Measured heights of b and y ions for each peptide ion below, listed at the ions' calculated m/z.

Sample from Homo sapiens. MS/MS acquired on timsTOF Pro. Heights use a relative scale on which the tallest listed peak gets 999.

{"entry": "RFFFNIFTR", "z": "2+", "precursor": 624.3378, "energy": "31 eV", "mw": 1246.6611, "m_z": [598.314, 650.362, 712.357, 797.430, 825.441, 944.499, 972.509], "RelativeIntensity": [999, 545, 666, 151, 469, 636, 136], "assignment": ["b4", "y5", "b5", "y6", "b6", "y7", "b7"]}

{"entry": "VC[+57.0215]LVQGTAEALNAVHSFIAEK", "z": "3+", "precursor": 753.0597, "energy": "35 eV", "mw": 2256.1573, "m_z": [260.106, 347.193, 373.190, 416.222, 460.277, 472.259, 558.296, 600.317, 650.356, 657.339, 694.377, 714.878, 750.396, 800.920, 829.424, 829.431, 831.436, 893.460, 899.451, 930.504, 942.994, 991.512, 999.536, 1001.541, 1079.552, 1115.584, 1142.587, 1228.668, 1428.748], "RelativeIntensity": [284, 96, 664, 46, 198, 147, 264, 279, 269, 137, 46, 314, 233, 431, 294, 299, 279, 999, 309, 167, 269, 162, 188, 370, 228, 183, 46, 112, 46], "assignment": ["b2", "y3", "b3", "y7^2+", "y4", "b4", "y10^2+", "b5", "y12^2+", "b6", "y6", "y13^2+", "y14^2+", "y15^2+", "b8", "y16^2+", "y7", "y17^2+", "b17^2+", "y8", "y18^2+", "b19^2+", "y19^2+", "y9", "y20^2+", "y10", "b11", "y11", "y13"]}

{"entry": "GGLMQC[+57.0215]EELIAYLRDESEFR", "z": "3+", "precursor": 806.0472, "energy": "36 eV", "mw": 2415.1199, "m_z": [322.187, 359.175, 487.233, 538.262, 607.794, 643.312, 699.854, 782.332, 820.918, 885.439, 965.454, 1018.433, 1029.484, 1095.004, 1214.580, 1285.617], "RelativeIntensity": [666, 530, 999, 259, 123, 567, 728, 111, 321, 555, 654, 296, 641, 604, 111, 284], "assignment": ["y2", "b4", "b5", "y4", "y9^2+", "y10^2+", "y11^2+", "y6", "y13^2+", "y14^2+", "y15^2+", "b9", "y16^2+", "y17^2+", "y9", "y10"]}

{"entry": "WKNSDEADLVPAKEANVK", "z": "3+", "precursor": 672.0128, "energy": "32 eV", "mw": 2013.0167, "m_z": [344.703, 428.748, 431.261, 473.699, 478.282, 560.304, 759.436, 831.363, 850.429, 856.489, 946.390, 1059.474, 1068.641, 1158.543, 1254.705], "RelativeIntensity": [418, 999, 387, 642, 571, 459, 428, 224, 673, 418, 398, 255, 316, 204, 92], "assignment": ["y6^2+", "y8^2+", "y4", "b8^2+", "y9^2+", "y5", "y7", "b7", "y16^2+", "y8", "b8", "b9", "y10", "b10", "y12"]}

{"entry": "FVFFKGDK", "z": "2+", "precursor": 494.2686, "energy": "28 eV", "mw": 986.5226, "m_z": [247.144, 262.140, 319.161, 394.213, 447.256, 594.325, 726.397, 741.393, 840.461, 841.424], "RelativeIntensity": [326, 163, 606, 337, 505, 342, 230, 999, 56, 118], "assignment": ["b2", "y2", "y3", "b3", "y4", "y5", "b6", "y6", "y7", "b7"]}

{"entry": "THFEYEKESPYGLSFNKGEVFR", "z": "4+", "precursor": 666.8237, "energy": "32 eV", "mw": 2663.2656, "m_z": [386.182, 421.256, 425.233, 498.767, 515.225, 532.738, 542.283, 550.298, 576.254, 607.320, 627.336, 734.823, 735.415, 757.394, 800.910, 807.331, 849.458, 865.431, 935.426, 996.526, 1075.531, 1083.558, 1151.500, 1416.727], "RelativeIntensity": [999, 139, 923, 746, 619, 632, 658, 658, 316, 734, 468, 632, 734, 557, 519, 316, 582, 860, 708, 443, 240, 531, 228, 632], "assignment": ["b3", "y3", "y7^2+", "y8^2+", "b4", "b8^2+", "y9^2+", "y4", "b9^2+", "y5", "y11^2+", "b12^2+", "y6", "y13^2+", "y14^2+", "b6", "y7", "y15^2+", "b7", "y8", "y18^2+", "y9", "b9", "y12"]}

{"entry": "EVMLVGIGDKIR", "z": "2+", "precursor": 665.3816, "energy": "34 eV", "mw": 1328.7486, "m_z": [229.118, 360.159, 416.298, 473.243, 531.325, 572.311, 588.346, 701.430, 758.452, 857.520, 970.604, 1101.645], "RelativeIntensity": [285, 634, 94, 259, 255, 204, 442, 225, 999, 374, 370, 298], "assignment": ["b2", "b3", "y3", "b4", "y4", "b5", "y5", "y6", "y7", "y8", "y9", "y10"]}

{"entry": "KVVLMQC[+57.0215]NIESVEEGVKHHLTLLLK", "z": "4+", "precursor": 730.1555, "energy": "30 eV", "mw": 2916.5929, "m_z": [327.239, 419.281, 440.323, 543.794, 551.858, 571.364, 587.413, 608.315, 694.425, 699.422, 851.996, 916.517, 973.060, 973.496, 1086.580, 1110.096], "RelativeIntensity": [361, 836, 999, 276, 128, 276, 326, 489, 383, 198, 298, 276, 213, 361, 184, 177], "assignment": ["b3", "y7^2+", "b4", "b9^2+", "y9^2+", "b5", "y5", "b10^2+", "y12^2+", "b6", "y15^2+", "y16^2+", "y17^2+", "b8", "b9", "y19^2+"]}

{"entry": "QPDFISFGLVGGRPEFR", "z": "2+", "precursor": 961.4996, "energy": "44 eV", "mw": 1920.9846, "m_z": [322.187, 548.283, 1234.669, 1374.716, 1600.812], "RelativeIntensity": [864, 211, 519, 999, 384], "assignment": ["y2", "y4", "y11", "b13", "b15"]}

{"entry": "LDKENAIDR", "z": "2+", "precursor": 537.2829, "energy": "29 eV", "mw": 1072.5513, "m_z": [290.146, 403.230, 474.267, 486.256, 588.310, 671.336, 717.353, 784.420, 845.448, 899.447, 960.474], "RelativeIntensity": [536, 169, 169, 81, 889, 507, 999, 360, 250, 198, 353], "assignment": ["y2", "y3", "y4", "b4", "y5", "b6", "y6", "b7", "y7", "b8", "y8"]}